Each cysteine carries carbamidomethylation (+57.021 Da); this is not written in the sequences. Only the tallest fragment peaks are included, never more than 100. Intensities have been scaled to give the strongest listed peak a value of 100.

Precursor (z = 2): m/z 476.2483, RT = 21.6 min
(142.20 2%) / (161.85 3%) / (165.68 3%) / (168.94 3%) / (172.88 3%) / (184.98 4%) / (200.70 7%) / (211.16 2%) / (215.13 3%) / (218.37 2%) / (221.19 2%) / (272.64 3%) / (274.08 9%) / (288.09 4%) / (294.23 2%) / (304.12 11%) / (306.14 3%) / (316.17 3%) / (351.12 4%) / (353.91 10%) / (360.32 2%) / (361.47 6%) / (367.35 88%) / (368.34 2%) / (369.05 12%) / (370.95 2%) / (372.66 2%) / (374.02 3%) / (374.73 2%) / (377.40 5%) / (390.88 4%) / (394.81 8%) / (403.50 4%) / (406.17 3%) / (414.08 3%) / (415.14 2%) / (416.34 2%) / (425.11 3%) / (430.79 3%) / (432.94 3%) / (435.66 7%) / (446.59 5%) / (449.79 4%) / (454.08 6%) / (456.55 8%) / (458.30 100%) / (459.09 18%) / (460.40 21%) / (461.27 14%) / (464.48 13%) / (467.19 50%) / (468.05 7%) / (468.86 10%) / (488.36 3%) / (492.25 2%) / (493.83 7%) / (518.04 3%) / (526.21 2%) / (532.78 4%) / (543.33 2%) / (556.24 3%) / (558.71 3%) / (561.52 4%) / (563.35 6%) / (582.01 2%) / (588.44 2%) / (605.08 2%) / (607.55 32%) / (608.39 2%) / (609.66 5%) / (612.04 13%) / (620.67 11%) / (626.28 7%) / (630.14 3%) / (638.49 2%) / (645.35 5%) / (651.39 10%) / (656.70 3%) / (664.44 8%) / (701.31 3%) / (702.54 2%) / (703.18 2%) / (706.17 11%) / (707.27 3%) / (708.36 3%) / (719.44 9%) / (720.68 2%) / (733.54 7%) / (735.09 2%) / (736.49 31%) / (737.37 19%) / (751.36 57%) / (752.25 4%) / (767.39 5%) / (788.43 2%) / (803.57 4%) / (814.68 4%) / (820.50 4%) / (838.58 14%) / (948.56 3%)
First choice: ISSGFGVER (99%)
Modifications: none; Formula: C41H66N12O14; Cleavages seen: 6 of 8; From protein: Large ribosomal subunit protein bL19 (rplS, A0A1F2PP42); Taxon: Acetobacterium wieringae; Observed mass: 950.482 Da; Order not fixed by the main ion series: G6-V7, E8-R9
Fragment matches: 304.12: y(2), 367.35: y(7)-H2O^2, 460.40: y(4), 467.19: precursor-H2O^2, 607.55: y(5), 608.39: y(5) isotope, 664.44: y(6), 733.54: y(7)-H2O, 751.36: y(7), 752.25: y(7) isotope, 820.50: y(8)-H2O, 838.58: y(8)

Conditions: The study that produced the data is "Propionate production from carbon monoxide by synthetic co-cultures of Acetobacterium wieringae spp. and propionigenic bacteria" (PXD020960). The study's record names Acetobacterium wieringae and Anaerotignum neopropionicum DSM 3847. Conditions of this sample: strain: Acetobacterium wieringae strain JM + Anaerotignum neopropionicum DSM 3847; material: cell pellet; treatment: carbon monoxide with 20 mM acetate; medium: basal medium with 1 mM formate, 0.1 g/L yeast extract, 20 mM acetate, CO/N2/CO2 (50:30:20) headspace; time: day 15; extract: SDS lysate, in-gel trypsin digest; fraction: gel slice 4. The peptides result from digestion with trypsin. These are CID spectra acquired on LTQ Orbitrap. Fragments were measured at unit resolution, so match them within 0.5 m/z.